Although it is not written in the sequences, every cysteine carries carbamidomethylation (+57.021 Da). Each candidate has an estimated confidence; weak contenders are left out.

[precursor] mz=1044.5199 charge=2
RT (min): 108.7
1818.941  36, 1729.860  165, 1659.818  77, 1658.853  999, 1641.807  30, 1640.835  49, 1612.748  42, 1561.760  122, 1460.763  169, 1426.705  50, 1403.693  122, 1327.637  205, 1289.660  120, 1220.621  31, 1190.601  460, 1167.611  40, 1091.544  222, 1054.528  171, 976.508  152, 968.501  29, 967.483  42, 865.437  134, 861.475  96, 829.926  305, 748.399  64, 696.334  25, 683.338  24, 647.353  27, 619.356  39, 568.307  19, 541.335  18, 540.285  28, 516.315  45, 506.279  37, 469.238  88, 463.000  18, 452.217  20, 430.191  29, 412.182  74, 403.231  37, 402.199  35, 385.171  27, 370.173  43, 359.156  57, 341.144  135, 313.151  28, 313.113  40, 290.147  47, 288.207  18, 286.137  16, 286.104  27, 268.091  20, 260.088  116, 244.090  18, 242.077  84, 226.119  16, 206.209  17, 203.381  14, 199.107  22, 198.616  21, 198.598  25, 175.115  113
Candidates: {"DGSVAPTGNVVDDLTMLLDR": "99%"}
Monoisotopic mass: 2087.0205 Da; Precursor error: +2.3 ppm; Species: Sordaria macrospora; Observed mass: 2087.025 Da; Order not shown by the fragments: D1-S3, D19-R20
Ions assigned:
mz,ion
199.11,internal-PT
242.08,b(3)-H2O
260.09,b(3)
290.15,y(2)
341.14,b(4)-H2O
359.16,b(4)
370.17,internal-PTGN
402.20,a(5)
403.23,y(3)
412.18,b(5)-H2O
430.19,b(5)
469.24,internal-PTGNV
516.32,y(4)
568.31,internal-PTGNVV
647.35,y(5)
748.40,y(6)
829.93,y(15) 2+
861.48,y(7)
865.44,y(16) 2+
976.51,y(8)
1091.54,y(9)
1190.60,y(10)
1289.66,y(11)
1403.69,y(12)
1460.76,y(13)
1561.76,y(14)
1640.84,y(15)-H2O
1641.81,y(15)-NH3
1658.85,y(15)
1729.86,y(16)
Apparently also in the isolation window: EAHASISPWAGINALDAVCLSYNAISMLR, charge 3, m/z 1044.19; its peaks: y(5) 619.36, y(9) 1054.53, y(10) 1167.61, y(11) 1327.64, y(12) 1426.71

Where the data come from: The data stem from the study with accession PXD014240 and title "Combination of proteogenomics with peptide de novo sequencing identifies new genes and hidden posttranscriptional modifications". Source organism: Sordaria macrospora. Recorded for this sample: strain: R19027 (wild type); genotype: wild type; genome: PRJNA391581; material: mycelium; time: 7 days; medium: BMM liquid medium; method: trypsin digestion, pH 8. The protease used was trypsin.